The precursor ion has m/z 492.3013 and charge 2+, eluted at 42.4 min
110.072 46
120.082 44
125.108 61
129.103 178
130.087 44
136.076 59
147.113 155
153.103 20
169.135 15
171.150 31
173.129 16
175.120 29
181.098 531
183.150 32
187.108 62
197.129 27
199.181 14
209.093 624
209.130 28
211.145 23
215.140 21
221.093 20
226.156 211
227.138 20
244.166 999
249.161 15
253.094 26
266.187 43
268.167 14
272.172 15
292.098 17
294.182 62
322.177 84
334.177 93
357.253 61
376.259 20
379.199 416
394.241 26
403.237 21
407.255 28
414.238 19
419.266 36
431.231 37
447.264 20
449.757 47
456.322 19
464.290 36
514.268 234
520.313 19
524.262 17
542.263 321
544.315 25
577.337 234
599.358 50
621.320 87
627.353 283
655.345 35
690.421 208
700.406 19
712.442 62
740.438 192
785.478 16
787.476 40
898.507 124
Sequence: LT[Dehydrated]PIGYIPK (good, 90%)
Mods: dehydration on T2 | Chemical formula: C49H78N10O11 | Calculated monoisotopic mass: 982.5852 Da | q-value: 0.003 | Source protein: Phosphoenolpyruvate carboxykinase, cytosolic [GTP] (PCK1, P35558) | Measured neutral mass: 982.588 Da | Order not fixed by the main ion series: L1-T2
Fragment annotation: 129.103 y1-H2O, 130.087 y1-NH3, 136.076 immonium Y, 147.113 y1, 169.135 a2, 197.129 b2, 226.156 y2-H2O, 227.138 y2-NH3, 244.166 y2, 266.187 a3, 268.167 PIG internal, 294.182 b3, 334.177 IGY internal, 357.253 y3, 394.241 y7^2, 431.231 PIGY internal, 447.264 IGYI internal, 464.290 b5, 520.313 y4, 544.315 PIGYI internal, 577.337 y5, 599.358 a6, 627.353 b6, 690.421 y6, 712.442 a7, 740.438 b7, 787.476 y7

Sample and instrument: Species of origin: Homo sapiens. Proteolytic enzyme: trypsin. How were the spectra acquired? On Q Exactive, using HCD.